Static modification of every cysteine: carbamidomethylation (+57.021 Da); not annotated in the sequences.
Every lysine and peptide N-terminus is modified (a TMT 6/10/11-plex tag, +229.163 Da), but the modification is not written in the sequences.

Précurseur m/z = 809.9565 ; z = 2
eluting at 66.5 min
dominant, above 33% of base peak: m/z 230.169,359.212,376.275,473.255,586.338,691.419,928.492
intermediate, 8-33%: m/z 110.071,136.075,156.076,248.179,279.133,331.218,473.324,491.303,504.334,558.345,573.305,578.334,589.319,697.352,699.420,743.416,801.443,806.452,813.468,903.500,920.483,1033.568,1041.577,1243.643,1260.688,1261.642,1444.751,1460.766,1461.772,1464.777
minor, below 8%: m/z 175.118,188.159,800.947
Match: ENIINDLSDK - very strong, 99%
Theoretical neutral mass: 1617.8979 Da
Precursor mass error: +0.3 ppm
Intensity explained: 72%
Residues the ladder does not order: none
Peak identities: 230.169 = intact tag, 331.218 = a1, 359.212 = b1, 376.275 = y1, 473.255 = b2, 491.303 = y2, 558.345 = a3, 578.334 = y3, 586.338 = b3, 691.419 = y4, 699.420 = b4, 800.947 = precursor-H2O++, 801.443 = precursor-NH3++, 806.452 = y5, 813.468 = b5, 920.483 = y6, 928.492 = b6, 1033.568 = y7, 1041.577 = b7, 1243.643 = b9, 1260.688 = y9

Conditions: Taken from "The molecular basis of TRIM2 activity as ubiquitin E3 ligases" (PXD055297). The study covers Homo sapiens and Mus musculus. Sample details: method: TMT isobaric labelling, high pH reversed-phase fractionation, nanoLC-MS/MS DDA; fraction: fraction 10. Enzyme used for proteolysis: trypsin. Fragmentation mode: HCD.